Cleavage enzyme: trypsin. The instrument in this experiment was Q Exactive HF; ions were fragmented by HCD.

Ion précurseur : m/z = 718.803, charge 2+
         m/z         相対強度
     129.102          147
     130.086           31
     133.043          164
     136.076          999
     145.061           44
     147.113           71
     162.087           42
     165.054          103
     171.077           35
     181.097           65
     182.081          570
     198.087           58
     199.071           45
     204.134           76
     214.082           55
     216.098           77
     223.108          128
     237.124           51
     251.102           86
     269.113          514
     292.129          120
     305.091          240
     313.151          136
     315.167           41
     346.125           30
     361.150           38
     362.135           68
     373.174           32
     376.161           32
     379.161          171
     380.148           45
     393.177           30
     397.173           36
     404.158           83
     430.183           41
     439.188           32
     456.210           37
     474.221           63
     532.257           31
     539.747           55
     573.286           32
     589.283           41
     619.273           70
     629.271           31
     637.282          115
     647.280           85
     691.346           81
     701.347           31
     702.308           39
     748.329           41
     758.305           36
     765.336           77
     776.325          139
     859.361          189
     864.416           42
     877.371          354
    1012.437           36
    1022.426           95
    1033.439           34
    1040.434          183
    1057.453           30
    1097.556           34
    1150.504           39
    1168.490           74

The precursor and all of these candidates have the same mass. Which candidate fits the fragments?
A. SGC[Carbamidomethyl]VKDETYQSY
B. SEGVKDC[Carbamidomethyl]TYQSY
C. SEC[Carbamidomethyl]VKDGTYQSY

(A)

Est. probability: 99%
Matched peaks:
mz,ion
133.04,imm. C(cam)
136.08,imm. Y
145.06,b2
182.08,y1
198.09,int QS-H2O
216.10,int QS
251.10,y2-H2O
269.11,y2
292.13,int YQ
305.09,b3
346.13,int DET
373.17,int KDE
379.16,y3-H2O
380.15,y3-NH3
393.18,int TYQ
397.17,y3
404.16,b4
430.18,b8-H2O++
439.19,b8++
474.22,int KDET
532.26,b5
629.27,b6-H2O
647.28,b6
748.33,a7
758.31,b7-H2O
776.33,b7
859.36,b8-H2O
877.37,b8
1012.44,a9
1022.43,b9-H2O
1033.44,y8
1040.43,b9
1168.49,b10